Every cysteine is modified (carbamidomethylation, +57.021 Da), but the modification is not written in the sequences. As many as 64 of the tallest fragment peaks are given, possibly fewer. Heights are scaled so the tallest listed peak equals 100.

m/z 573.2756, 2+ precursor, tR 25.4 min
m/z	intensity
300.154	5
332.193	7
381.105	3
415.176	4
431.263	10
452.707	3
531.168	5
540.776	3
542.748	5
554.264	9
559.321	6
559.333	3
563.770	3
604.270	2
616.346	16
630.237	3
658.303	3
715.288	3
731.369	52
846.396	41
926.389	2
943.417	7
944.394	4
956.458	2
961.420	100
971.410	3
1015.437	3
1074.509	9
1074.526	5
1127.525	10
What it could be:
1) AIDDN(deam)GQVGQK	confident, 99%
Modified residues: deamidation on N5; Calculated monoisotopic mass: 1144.5360 Da; Share of listed intensity explained: 80%; Observed mass: 1144.537 Da; Order taken from the database: G9-K11
Identified fragments: {"332.19": "y3", "431.26": "y4", "559.32": "y5", "616.35": "y6", "731.37": "y7", "846.40": "y8", "961.42": "y9", "1074.51": "y10", "300.15": "b3", "415.18": "b4", "715.29": "b7", "943.42": "y9-H2O", "944.39": "y9-NH3"}

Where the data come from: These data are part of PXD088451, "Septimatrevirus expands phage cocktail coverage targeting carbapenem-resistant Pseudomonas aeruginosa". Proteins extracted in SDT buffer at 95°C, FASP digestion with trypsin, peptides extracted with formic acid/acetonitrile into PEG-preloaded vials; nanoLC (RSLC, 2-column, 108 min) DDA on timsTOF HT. Peptides were generated by digestion with trypsin. Source instrument: timsTOF HT.